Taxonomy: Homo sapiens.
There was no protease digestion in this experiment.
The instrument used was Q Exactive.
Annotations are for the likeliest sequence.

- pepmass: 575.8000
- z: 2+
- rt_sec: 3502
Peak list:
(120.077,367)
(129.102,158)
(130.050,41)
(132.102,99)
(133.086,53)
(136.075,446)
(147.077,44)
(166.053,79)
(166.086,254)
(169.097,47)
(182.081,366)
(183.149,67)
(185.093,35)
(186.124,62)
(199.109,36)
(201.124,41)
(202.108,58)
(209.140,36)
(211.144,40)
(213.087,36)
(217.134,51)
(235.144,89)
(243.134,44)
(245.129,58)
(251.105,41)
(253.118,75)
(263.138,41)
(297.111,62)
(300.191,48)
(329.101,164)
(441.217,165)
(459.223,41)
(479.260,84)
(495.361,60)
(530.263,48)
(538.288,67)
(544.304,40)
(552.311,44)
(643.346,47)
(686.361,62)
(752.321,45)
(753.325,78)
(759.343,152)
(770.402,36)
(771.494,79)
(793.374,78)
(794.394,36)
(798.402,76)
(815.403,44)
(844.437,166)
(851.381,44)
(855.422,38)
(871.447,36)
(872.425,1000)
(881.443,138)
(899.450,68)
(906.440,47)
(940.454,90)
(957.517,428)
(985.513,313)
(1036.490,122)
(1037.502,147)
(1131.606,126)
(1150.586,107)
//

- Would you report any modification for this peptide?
  No modifications to list.

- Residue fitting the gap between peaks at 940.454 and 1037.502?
  The two peaks differ by 97.048; this matches proline (P), residue mass 97.053.

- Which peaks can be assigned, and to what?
  872.425 b(8), 957.517 a(9), 985.513 b(9), 166.086 y(1), 1037.502 y(9), 1150.586 p, 940.454 y(8), 183.149 a(2), 686.361 b(6), 815.403 b(7), 211.144 b(2)

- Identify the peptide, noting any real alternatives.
  LPFRGDEGIF, probability 99%